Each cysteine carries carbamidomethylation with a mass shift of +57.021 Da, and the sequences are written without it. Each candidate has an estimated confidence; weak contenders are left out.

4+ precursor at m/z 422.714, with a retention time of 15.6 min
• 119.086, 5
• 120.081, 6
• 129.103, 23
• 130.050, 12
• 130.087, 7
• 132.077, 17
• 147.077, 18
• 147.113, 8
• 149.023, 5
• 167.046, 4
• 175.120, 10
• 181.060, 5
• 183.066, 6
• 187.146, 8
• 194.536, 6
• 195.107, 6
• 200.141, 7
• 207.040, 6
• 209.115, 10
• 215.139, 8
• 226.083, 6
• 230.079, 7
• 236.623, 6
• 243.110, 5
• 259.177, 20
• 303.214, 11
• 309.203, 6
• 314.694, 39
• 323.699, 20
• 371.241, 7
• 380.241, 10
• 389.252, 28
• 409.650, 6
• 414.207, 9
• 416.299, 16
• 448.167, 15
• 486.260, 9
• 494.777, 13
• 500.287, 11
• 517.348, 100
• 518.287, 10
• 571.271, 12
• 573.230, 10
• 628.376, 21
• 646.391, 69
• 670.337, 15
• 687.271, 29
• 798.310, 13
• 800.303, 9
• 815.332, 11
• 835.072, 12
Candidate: NQGREDDNIETIRK
Confidence: 0.99
Calculated mass: 1686.8285 Da
Observed mass: 1686.827 Da
Annotated peaks: 517.348 is y(4)+; 646.391 is y(5)+; 314.694 is y(5)-H2O++; 129.103 is y(1)-H2O+; 628.376 is y(5)-H2O+; 323.699 is y(5)++; 259.177 is y(4)++; 416.299 is y(3)+; 798.310 is b(7)-NH3+; 494.777 is y(8)++; 500.287 is ETIR internal; 303.214 is y(2)+; 815.332 is b(7)+; 380.241 is y(6)++; 486.260 is y(8)-NH3++; 215.139 is TI internal; 147.113 is y(1)+; 187.146 is TI-CO internal; 230.079 is DN internal; 200.141 is y(3)-NH3++; 130.087 is y(1)-NH3+; 371.241 is TIR internal; 226.083 is b(2)-NH3+; 243.110 is b(2)+

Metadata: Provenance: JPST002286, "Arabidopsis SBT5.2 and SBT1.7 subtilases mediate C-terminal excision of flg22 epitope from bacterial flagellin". The protease here was trypsin. Fragment spectra were generated by HCD and measured on Q Exactive.